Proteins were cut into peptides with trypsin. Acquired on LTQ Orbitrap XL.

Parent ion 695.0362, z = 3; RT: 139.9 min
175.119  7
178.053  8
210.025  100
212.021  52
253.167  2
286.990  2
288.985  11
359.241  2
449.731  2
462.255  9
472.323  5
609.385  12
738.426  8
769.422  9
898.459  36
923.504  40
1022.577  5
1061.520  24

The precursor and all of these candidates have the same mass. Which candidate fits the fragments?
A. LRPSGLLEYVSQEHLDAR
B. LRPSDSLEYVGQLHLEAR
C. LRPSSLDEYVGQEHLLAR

Result: C, LRPSSLDEYVGQEHLLAR. b and y ions with a match: 1 for A, 9 for B and 12 for C.

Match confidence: firm, 99%
Fragment annotation:
* 923.50 = y8
* 898.46 = b8
* 1061.52 = b9
* 609.39 = y5
* 769.42 = b7
* 462.26 = y8^2
* 738.43 = y6
* 175.12 = y1
* 1022.58 = y9
* 472.32 = y4
* 449.73 = b8^2
* 359.24 = y3
* 253.17 = b2-17